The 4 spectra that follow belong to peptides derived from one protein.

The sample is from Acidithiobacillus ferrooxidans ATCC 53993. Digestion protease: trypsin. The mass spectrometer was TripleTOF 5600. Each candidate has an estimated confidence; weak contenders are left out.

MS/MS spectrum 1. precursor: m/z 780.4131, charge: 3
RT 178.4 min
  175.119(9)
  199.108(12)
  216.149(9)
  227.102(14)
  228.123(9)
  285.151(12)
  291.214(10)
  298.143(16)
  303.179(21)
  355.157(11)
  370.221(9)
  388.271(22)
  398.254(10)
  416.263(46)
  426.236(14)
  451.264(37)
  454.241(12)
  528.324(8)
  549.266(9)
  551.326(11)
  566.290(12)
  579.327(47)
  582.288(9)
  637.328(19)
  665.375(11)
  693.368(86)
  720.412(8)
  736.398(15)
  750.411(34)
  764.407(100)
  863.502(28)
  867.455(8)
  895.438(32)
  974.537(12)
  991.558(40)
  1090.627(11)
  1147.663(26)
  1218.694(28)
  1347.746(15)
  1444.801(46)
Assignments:
* 175.119 = y1 +R
* 451.264 = y3 +YL
* 566.290 = y4 +D
* 637.328 = y5 +A
* 750.411 = y6 +L
* 863.502 = y7 +I
* 991.558 = y8 +Q
* 1090.627 = y9 +V
* 1147.663 = y10 +G
* 1218.694 = y11 +A
* 1347.746 = y12 +E
* 1444.801 = y13 +P
* 216.149 = b1 +(itraq4)-A
* 303.179 = b2 +S
* 416.263 = b3 +I
* 579.327 = b4 +Y
* 693.368 = b5 +N
* 764.407 = b6 +A
* 895.438 = b7 +M
* 549.266 = y4-NH3
* 974.537 = y8-NH3
* 398.254 = b3-H2O
* 388.271 = a3
* 665.375 = a5
* 867.455 = a7
* 199.108 = internal-PE-CO
* 227.102 = internal-PE
* 582.288 = internal-PEAGVQ
Best hit: (itraq4)-ASIYNAMPEAGVQILADYLR
Conf.: very strong

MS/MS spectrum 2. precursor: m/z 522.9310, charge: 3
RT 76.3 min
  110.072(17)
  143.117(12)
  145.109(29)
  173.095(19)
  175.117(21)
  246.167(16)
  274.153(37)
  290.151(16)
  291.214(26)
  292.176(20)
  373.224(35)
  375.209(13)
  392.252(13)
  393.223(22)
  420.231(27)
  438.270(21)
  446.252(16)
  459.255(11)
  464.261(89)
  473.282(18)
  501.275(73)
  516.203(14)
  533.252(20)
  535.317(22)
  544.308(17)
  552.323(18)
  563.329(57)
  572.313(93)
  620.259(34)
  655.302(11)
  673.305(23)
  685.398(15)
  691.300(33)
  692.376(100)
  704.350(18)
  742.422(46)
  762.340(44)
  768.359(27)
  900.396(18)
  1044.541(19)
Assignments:
* 175.117 = y1 +R
* 290.151 = y2 +D
* 620.259 = y5 +SNE
* 691.300 = y6 +A
* 762.340 = y7 +A
* 292.176 = b1 +(itraq4)-F
* 393.223 = b2 +T
* 464.261 = b3 +A
* 563.329 = b4 +V
* 692.376 = b5 +E
* 516.203 = y4-NH3
* 375.209 = b2-H2O
* 446.252 = b3-H2O
* 145.109 = tag ion
Best hit: (itraq4)-FTAVEIAASNEDR
Conf.: very strong

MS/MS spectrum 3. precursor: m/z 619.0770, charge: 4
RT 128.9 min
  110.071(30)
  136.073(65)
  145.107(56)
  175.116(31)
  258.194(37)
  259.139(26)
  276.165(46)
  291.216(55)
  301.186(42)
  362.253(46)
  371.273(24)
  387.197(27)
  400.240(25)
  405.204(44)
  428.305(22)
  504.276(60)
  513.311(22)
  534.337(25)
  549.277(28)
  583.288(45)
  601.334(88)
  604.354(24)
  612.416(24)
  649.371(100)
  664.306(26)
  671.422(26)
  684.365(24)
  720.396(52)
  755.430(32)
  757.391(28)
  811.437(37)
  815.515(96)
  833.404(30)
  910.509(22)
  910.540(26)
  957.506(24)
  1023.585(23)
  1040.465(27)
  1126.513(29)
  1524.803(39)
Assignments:
* 175.116 = y1 +R
* 276.165 = y2 +T
* 405.204 = y3 +E
* 504.276 = y4 +V
* 601.334 = y5 +P
* 258.194 = b1 +(itraq4)-L
* 371.273 = b2 +L
* 534.337 = b3 +Y
* 649.371 = b4 +D
* 720.396 = b5 +A
* 1524.803 = b12
* 259.139 = y2-NH3
* 387.197 = y3-H2O
* 136.073 = Y immonium
* 145.107 = tag ion
Best hit: (itraq4)-LLYDAIDESRGFYANPVETR
Conf.: very strong

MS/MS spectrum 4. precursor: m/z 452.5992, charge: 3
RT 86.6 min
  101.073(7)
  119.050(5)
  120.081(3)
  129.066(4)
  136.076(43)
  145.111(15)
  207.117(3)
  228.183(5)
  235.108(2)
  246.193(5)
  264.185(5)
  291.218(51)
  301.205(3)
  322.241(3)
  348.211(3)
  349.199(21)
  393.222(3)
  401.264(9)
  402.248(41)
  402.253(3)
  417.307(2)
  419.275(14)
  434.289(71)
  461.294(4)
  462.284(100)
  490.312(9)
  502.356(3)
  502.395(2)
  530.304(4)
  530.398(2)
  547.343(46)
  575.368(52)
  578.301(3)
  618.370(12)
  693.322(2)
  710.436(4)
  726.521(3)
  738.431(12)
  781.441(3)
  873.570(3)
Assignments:
* 291.218 = y1 +K(itraq4)
* 419.275 = y2 +Q
* 490.312 = y3 +A
* 618.370 = y5 +AG
* 781.441 = y6 +Y
* 349.199 = b2 +(itraq4)-FG
* 462.284 = b3 +L
* 575.368 = b4 +I
* 738.431 = b5 +Y
* 401.264 = y2-H2O
* 402.248 = y2-NH3
* 530.304 = y4-NH3
* 264.185 = a1
* 434.289 = a3
* 710.436 = a5
* 129.066 = internal-AG
* 235.108 = internal-YA
* 120.081 = F immonium
* 136.076 = Y immonium
* 145.111 = tag ion
Best hit: (itraq4)-FGLIYAGAQK(itraq4)
Conf.: very strong

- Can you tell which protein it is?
  Phosphoserine aminotransferase (serC, B5EPR5).

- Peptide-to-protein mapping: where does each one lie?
  FTAVEIAASNEDR (114-126), FGLIYAGAQK (188-197), LLYDAIDESRGFYANPVETR (274-293), ASIYNAMPEAGVQILADYLR (336-355).

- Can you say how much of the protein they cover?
  A total of 63 of 362 residues (17%).